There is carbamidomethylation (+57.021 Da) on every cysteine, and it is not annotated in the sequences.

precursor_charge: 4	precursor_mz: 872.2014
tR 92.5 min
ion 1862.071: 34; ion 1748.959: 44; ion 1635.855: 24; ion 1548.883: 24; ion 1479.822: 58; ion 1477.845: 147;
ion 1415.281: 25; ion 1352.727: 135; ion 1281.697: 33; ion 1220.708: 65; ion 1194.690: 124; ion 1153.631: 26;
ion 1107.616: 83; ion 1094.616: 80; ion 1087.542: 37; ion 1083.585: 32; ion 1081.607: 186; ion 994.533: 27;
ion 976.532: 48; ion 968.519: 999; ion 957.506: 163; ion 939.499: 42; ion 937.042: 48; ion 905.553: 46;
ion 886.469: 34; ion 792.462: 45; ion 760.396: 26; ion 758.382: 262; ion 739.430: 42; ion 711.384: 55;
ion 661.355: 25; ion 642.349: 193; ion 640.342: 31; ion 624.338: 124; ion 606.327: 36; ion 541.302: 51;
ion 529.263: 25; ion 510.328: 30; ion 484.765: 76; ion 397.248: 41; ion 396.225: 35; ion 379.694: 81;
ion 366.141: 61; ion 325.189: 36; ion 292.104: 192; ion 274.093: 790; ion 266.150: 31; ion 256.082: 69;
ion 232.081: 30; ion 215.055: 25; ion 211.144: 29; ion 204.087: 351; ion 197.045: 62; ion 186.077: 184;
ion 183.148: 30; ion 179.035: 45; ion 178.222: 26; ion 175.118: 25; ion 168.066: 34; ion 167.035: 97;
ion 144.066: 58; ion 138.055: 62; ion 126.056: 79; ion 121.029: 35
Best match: GTTPTALPFAPVQAPSVILPLPGQSVDR, carrying O-linked sugar of composition HexNAc1Hex1NeuAc1 (+656.228 Da) at an undetermined site
Confidence: 90%
Alternative assignments: none found
Measured neutral mass: 3484.776 Da
Ion assignments: y1 175.12, y7 758.38, y7++ 379.69, y9 968.52, y9++ 484.77, y10 1081.61, y10++ 541.30, y11 1194.69, y14 1477.85, y14++ 739.43, y15 1548.88, y18++ 937.04, y21++ 1094.62, b6 529.26, b7 642.35, b9 886.47, b10 957.51, b12 1153.63, b13 1281.70, b14 1352.73, b18 1748.96, b19 1862.07, b7-H2O 624.34, b10-H2O 939.50, oxonium HexNAc fragment 138.06, oxonium HexNAc fragment 144.07, oxonium HexNAc-2H2O 168.07, oxonium HexNAc-H2O 186.08, oxonium HexNAc 204.09, oxonium NeuAc-H2O 274.09, oxonium NeuAc 292.10, oxonium HexHexNAc 366.14, Y0++ 1415.28, internal LP-CO 183.15, internal LP 211.14, internal PVQ 325.19, internal APVQ 396.23, internal PSVI 397.25, internal PSVIL 510.33

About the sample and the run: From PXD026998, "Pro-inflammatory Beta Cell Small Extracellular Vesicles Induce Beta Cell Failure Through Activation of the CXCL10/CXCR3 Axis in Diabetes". Taxon: Mus musculus. Cleaved with trypsin. The peptide ions were fragmented by HCD; the mass spectrometer was Orbitrap Fusion Lumos.